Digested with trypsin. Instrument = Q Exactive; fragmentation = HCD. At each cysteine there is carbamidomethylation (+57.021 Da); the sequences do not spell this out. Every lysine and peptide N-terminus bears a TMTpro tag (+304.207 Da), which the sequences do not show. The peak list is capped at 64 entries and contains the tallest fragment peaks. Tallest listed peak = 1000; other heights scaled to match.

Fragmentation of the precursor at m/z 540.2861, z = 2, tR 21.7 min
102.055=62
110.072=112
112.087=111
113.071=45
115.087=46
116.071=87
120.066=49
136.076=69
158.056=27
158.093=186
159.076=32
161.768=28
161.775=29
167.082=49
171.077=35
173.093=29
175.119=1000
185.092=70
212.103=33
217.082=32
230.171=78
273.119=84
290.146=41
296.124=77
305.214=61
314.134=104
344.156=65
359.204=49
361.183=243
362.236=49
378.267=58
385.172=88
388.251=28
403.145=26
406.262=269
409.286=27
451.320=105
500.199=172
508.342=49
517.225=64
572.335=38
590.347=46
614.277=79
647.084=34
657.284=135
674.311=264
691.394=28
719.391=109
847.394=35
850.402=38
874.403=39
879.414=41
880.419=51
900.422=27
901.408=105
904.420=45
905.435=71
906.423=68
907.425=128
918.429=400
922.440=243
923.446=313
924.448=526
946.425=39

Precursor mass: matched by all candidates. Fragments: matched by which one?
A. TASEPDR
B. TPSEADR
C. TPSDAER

B, i.e. TPSEADR. Matched b and y ions per candidate: 4 for A, 7 for B and 4 for C.

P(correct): 0.98
Fragment assignments: 175.119 [y1+ +R], 290.146 [y2+ +D], 361.183 [y3+ +A], 674.311 [y6+ +PSE], 406.262 [b1+ +T], 590.347 [b3+ +PS], 719.391 [b4+ +E], 158.093 [y1-NH3+], 273.119 [y2-NH3+], 344.156 [y3-NH3+], 657.284 [y6-NH3+], 572.335 [b3-H2O+], 378.267 [a1+], 691.394 [a4+], 296.124 [int(PSE-H2O)], 314.134 [int(PSE)], 385.172 [int(PSEA)], 403.145 [int(SEAD)], 500.199 [int(PSEAD)], 102.055 [E immonium], 112.087 [R-NH3 immonium], 305.214 [intact tag]